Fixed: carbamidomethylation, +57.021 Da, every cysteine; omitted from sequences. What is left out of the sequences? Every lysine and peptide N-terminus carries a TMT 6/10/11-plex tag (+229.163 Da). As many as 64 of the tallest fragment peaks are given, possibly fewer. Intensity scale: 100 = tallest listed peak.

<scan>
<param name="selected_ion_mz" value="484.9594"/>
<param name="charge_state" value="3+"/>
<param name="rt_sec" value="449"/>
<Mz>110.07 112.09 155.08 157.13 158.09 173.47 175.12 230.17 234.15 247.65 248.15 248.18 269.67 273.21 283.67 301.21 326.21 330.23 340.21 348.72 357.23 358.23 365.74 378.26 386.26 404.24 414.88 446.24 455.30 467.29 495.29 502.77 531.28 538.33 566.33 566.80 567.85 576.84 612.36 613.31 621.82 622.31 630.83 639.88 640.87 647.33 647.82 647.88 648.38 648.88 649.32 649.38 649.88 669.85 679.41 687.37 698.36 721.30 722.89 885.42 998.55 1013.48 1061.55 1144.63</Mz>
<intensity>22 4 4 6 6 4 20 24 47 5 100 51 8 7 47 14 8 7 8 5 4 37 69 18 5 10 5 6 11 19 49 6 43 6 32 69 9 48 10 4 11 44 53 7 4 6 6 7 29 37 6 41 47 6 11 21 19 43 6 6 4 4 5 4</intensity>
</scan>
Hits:
1. APKPGPQSGR: 0.90
PTMs: only the fixed ones | Matched intensity: 15% | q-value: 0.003 | From protein: Uncharacterized protein (CTHT_0052320, G0SDM6) | Observed mass: 1451.856 Da | Stretches of unproven order: P2-K3, P4-G5, P6-Q7, S8-G9
Ion assignments: 175.12 (y1) | 698.36 (y7) | 576.84 (y9^2+) | 301.21 (b1) | 378.26 (b3^2+) | 455.30 (b5^2+) | 567.85 (b7^2+) | 639.88 (b9^2+) | 158.09 (y1-17) | 273.21 (a1) | 112.09 (immonium R-17) | 230.17 (intact tag)

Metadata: The sample was obtained from Thermochaetoides thermophila. Sample details: strain: CGMCC 3.17990; material: mycelium; medium: CCM medium; time: 3 days growth; temperature: 30, 50 and 55 °C mixed in one TMT set; fraction: 12. Protein digestion was performed with trypsin. Instrument: Q Exactive Plus; fragmentation: HCD.